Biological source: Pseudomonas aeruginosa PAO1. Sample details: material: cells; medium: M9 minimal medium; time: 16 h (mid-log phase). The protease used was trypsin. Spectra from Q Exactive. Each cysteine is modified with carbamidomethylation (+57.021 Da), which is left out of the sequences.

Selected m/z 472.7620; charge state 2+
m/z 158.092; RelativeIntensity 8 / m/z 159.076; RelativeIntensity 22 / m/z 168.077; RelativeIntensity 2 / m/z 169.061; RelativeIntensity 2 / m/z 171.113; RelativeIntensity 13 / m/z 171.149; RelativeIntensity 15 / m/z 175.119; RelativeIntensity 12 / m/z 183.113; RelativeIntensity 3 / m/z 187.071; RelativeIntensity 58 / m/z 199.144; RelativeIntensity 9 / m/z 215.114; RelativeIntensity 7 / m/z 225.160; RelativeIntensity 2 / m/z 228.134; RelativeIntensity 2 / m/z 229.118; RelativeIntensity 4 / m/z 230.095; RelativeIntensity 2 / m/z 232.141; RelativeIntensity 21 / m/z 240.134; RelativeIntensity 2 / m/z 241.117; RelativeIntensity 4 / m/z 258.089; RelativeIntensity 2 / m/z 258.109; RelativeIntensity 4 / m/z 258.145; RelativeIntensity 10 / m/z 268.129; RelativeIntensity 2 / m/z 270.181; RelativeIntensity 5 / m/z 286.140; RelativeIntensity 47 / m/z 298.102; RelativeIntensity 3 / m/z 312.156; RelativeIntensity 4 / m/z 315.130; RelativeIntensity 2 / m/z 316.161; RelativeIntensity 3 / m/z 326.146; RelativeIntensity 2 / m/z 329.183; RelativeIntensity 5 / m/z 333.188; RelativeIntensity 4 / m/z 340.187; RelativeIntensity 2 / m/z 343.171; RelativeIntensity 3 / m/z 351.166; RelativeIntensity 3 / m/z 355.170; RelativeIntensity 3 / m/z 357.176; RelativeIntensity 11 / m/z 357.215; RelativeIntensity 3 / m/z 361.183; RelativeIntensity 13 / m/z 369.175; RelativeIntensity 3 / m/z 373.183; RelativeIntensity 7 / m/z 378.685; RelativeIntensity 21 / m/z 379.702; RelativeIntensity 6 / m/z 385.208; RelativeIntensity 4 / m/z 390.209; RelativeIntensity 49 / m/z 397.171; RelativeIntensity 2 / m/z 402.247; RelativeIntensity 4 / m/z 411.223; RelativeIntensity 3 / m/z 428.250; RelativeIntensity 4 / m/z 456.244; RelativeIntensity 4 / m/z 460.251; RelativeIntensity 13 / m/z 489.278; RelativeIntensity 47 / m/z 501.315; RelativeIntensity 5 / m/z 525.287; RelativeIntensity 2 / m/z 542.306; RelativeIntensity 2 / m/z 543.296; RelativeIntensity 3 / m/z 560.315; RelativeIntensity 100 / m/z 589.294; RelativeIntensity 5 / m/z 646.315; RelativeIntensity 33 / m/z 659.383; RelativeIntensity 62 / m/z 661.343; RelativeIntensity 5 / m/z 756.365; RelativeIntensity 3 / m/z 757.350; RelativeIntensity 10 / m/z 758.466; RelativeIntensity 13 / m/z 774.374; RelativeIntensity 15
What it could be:
* GEVVAVGTGR (confident, 99%)
Modifications: none; Chemical formula: C39H69N13O14; Intensity explained: 70%; Cleavages seen: 8 of 9; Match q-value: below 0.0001; Protein: Co-chaperonin GroES (groES, P30720); Taxon: Pseudomonas aeruginosa
Matched peaks: 158.09 = y1-NH3 | 159.08 = a2 | 169.06 = b2-H2O | 171.15 = int(VV-CO) | 175.12 = y1 | 187.07 = b2 | 199.14 = int(VV) | 215.11 = y2-NH3 | 228.13 = int(AVG) | 229.12 = int(EV) | 232.14 = y2 | 258.15 = a3 | 268.13 = b3-H2O | 270.18 = int(VVA) | 286.14 = b3 | 316.16 = y3-NH3 | 329.18 = int(AVGT) | 333.19 = y3 | 357.22 = a4 | 373.18 = y4-NH3 | 385.21 = b4 | 390.21 = y4 | 428.25 = a5 | 456.24 = b5 | 489.28 = y5 | 542.31 = y6-H2O | 560.32 = y6 | 659.38 = y7
Likely interfering peptide: GIQGEVEGR/2 at m/z 472.74, with 171.11 = b2 | 361.18 = y3 | 460.25 = y4 | 589.29 = y5 | 646.32 = y6 | 774.37 = y7